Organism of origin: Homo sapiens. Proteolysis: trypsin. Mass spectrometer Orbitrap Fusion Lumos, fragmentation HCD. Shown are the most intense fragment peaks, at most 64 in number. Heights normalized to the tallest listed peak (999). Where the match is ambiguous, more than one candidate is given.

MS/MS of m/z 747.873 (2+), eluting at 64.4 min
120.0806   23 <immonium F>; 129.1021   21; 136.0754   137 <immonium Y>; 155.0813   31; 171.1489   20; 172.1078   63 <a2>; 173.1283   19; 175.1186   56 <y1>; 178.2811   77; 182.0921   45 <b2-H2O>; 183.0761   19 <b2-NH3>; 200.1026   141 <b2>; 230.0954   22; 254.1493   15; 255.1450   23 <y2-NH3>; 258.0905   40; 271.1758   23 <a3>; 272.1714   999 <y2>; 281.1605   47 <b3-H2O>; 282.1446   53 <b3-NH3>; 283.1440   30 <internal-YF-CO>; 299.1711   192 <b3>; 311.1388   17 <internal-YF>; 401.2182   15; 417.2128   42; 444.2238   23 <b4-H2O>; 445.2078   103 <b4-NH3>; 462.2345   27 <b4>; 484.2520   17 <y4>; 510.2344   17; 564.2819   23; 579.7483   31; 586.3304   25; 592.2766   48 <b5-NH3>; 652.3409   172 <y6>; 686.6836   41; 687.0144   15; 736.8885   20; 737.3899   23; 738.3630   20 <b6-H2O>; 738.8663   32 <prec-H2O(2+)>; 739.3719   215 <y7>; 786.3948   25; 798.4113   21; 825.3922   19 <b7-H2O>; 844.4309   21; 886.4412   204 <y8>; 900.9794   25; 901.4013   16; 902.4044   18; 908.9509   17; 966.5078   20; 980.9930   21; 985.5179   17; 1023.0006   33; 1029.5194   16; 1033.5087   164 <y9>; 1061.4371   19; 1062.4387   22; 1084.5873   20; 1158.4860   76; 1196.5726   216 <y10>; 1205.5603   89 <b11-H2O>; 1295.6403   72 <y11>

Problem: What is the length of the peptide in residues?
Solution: 13 residues long.

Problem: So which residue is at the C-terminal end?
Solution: Arginine (R)

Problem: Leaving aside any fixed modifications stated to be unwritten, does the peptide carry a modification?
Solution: No, nothing to report.

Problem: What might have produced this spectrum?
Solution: QAVYFFSPAPDPR
ID confidence: 0.99

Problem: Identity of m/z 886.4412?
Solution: Identity of m/z 886.4412: y8 - the last 8 residues (FSPAPDPR), charge 1+.

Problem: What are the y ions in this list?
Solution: y1, y2, y4, y6, y7, y8, y9, y10 and y11.

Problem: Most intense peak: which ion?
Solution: The signal at m/z 272.1714 is annotated y2: the last 2 residues (PR), charge 1+.